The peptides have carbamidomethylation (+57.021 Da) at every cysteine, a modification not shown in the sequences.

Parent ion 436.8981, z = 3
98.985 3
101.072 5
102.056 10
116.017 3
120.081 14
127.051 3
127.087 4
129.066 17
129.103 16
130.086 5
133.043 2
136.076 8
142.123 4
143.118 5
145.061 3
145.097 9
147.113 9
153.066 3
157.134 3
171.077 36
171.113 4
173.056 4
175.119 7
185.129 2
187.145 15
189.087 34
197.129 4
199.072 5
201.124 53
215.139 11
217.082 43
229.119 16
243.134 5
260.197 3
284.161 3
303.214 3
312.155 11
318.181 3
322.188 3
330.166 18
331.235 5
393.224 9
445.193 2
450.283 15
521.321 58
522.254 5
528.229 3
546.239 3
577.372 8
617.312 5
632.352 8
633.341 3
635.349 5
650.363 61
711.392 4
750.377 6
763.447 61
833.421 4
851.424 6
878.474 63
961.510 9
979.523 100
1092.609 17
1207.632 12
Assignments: y_1 147.113; y_2 303.214; y_3 450.283; y_4 521.321; y_5 650.363; y_6 763.447; y_7 878.474; y_8 979.523; y_9 1092.609; y_10 1207.632; b_2 217.082; b_3 330.166; b_5 546.239; y_1-H2O 129.103; y_1-NH3 130.086; y_5-H2O 632.352; y_5-NH3 633.341; y_8-H2O 961.510; b_2-H2O 199.072; b_3-H2O 312.155; b_5-H2O 528.229; a_2 189.087; internal-IT-CO 187.145; internal-IT-H2O 197.129; internal-DI-CO 201.124; internal-IT 215.139; internal-DI 229.119; internal-LE 243.134; internal-DITD 445.193; imm(E) 102.056; imm(F) 120.081
Top hit: TDITDLEAFRK - 99%
Formula: C57H93N15O20
Precursor error: +0.3 ppm
Share of listed intensity explained: 78%
Bond coverage: 10 of 10
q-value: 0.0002
Precursor neutral mass: 1307.672 Da
Residues whose order the peaks leave open: none

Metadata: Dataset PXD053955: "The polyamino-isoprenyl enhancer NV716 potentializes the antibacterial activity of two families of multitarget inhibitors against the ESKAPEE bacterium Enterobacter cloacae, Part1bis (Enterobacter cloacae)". The sample was sourced from Enterobacter cloacae. Recorded for this sample: strain: ATCC 23355; material: cell lysate; extract: streptavidin enrichment of click-labelled proteins. Digestion: trypsin. MS/MS acquired on Q Exactive Plus. The software merged each recognised isotope cluster into one peak at charge 1.